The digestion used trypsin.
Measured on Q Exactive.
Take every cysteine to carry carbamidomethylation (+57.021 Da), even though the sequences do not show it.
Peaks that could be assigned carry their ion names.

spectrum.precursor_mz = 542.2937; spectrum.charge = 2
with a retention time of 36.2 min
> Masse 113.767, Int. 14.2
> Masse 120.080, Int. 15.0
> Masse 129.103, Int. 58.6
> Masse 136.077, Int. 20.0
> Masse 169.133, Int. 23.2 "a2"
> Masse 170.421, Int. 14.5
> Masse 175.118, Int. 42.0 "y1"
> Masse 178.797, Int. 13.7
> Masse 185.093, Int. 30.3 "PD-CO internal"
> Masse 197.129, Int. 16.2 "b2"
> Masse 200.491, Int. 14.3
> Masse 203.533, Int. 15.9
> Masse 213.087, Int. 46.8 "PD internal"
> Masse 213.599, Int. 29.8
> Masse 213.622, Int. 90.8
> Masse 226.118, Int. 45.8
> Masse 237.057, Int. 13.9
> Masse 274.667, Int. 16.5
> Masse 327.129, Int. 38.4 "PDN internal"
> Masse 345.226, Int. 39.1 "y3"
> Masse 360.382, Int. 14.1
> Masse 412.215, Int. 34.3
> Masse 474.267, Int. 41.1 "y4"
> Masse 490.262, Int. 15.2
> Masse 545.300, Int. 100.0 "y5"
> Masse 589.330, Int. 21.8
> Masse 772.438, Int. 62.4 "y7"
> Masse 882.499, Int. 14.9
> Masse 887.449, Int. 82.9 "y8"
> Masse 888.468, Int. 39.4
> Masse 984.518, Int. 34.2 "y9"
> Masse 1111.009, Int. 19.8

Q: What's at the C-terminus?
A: Arginine, i.e. R.

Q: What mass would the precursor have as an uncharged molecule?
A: Multiplying (m/z − 1.00728) by 2 gives a neutral mass of 1082.573 Da.

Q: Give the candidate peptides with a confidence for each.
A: VPDNLAELGR
Reliability: confident, 99%

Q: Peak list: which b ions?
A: b2.